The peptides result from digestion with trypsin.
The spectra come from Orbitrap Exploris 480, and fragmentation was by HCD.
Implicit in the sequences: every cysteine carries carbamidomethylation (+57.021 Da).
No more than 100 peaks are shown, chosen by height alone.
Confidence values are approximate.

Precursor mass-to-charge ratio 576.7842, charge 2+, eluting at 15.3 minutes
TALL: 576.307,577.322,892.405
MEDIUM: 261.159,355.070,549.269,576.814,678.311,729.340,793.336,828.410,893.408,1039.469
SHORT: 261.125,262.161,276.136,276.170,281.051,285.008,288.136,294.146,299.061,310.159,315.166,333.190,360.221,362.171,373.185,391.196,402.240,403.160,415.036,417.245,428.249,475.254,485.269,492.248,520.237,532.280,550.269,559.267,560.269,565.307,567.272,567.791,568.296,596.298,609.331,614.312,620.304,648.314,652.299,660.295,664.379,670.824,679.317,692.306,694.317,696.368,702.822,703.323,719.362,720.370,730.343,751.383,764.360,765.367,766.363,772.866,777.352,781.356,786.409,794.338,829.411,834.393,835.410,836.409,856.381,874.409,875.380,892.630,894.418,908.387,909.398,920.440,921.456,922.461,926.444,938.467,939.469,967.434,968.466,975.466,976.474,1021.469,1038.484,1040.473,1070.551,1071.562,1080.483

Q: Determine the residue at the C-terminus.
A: The residue is lysine (K).

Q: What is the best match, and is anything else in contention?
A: IFVDEGPTM[+15.9949]K, probability 99%

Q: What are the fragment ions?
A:
294.146: y2
492.248: y4
549.269: y5
678.311: y6
793.336: y7
892.405: y8
1039.469: y9
520.237: y9++
261.159: b2
475.254: b4
276.136: y2-H2O
428.249: y4-CH4SO
485.269: y5-CH4SO
614.312: y6-CH4SO
660.295: y6-H2O
729.340: y7-CH4SO
828.410: y8-CH4SO
875.380: y8-NH3
1021.469: y9-H2O
362.171: FVD internal
262.161: b2 isotope
550.269: y5 isotope
679.317: y6 isotope
730.343: y7-CH4SO isotope
794.338: y7 isotope
829.411: y8-CH4SO isotope
893.408: y8 isotope
894.418: y8 2nd isotope
1040.473: y9 isotope